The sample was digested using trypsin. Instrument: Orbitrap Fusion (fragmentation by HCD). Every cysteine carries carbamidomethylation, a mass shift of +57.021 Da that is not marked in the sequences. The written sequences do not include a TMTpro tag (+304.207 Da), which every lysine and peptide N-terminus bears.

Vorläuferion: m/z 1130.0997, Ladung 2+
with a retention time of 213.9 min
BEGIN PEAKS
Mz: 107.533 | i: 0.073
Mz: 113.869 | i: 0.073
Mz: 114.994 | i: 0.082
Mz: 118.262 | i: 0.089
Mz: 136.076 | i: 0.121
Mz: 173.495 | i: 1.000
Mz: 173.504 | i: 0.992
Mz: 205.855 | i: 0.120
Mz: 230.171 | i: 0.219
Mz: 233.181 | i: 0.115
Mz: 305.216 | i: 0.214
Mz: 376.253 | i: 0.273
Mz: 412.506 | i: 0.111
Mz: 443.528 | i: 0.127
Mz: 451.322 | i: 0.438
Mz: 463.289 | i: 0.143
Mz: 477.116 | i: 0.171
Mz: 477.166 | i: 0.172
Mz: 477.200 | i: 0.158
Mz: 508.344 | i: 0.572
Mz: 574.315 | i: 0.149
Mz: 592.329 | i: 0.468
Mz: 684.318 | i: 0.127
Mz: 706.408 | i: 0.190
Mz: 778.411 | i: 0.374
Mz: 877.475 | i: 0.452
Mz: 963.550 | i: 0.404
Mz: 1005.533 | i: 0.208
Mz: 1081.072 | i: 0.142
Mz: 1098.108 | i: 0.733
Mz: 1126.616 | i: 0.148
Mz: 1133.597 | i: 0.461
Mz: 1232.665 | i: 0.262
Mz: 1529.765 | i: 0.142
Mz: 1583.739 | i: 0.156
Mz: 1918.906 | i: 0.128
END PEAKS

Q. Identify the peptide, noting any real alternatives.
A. ASEWVQQVSGLM[Oxidation]DGK (almost certain)

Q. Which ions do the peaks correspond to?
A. 451.322 -> y1 | 508.344 -> y2 | 1126.616 -> y8 | 376.253 -> b1 | 463.289 -> b2 | 592.329 -> b3 | 778.411 -> b4 | 877.475 -> b5 | 1005.533 -> b6 | 1133.597 -> b7 | 1232.665 -> b8 | 706.408 -> y4-CH4SO | 963.550 -> y7-CH4SO | 574.315 -> b3-H2O | 1098.108 -> precursor-CH4SO^2+ | 305.216 -> tag ion

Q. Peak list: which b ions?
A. b1, b2, b3, b4, b5, b6, b7 and b8.

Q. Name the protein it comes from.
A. Alanine--tRNA ligase, cytoplasmic (Aars1, Q8BGQ7), residues 916 to 930.

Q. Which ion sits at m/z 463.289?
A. m/z 463.289 represents b2, namely the first 2 residues (AS), charge 1+.

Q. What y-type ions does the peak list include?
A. y1, y2 and y8.